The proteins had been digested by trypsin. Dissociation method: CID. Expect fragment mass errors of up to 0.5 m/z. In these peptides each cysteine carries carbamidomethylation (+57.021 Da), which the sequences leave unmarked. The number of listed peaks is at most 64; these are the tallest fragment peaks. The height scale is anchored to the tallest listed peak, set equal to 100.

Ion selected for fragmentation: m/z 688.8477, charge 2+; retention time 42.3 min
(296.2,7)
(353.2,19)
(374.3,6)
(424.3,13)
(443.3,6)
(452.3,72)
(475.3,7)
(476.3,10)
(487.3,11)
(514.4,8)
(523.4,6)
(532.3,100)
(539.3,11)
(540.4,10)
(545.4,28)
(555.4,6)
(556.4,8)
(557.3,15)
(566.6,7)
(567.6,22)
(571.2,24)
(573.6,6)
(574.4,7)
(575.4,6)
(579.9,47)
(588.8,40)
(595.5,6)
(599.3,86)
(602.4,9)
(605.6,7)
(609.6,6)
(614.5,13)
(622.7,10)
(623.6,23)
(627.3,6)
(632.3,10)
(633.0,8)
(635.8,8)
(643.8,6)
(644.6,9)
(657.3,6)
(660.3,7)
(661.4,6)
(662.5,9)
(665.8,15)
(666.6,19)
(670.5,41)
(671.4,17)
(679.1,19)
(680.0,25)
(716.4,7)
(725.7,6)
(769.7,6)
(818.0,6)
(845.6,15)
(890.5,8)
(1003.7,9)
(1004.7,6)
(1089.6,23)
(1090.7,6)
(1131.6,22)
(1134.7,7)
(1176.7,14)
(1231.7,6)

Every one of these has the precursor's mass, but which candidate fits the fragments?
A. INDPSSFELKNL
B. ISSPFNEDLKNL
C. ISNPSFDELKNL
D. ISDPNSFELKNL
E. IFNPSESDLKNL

Best fit: B
Tally of matched b and y ions: 10 for A, 15 for B, 10 for C, 11 for D and 10 for E.

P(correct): 85%
Peak annotations:
ion	m/z
y3	374.3
y4	487.3
b5-H2O	514.4
b5	532.3
y9++	545.4
y10-H2O++	579.9
y10++	588.8
y5	602.4
b11++ or y11-H2O++	623.6
y11++	632.3
precursor-H2O++	680.0
y7	845.6
b8	890.5
b9	1003.7
b9 M+1	1004.7
y9	1089.6
y9 M+1	1090.7
b10	1131.6
y10	1176.7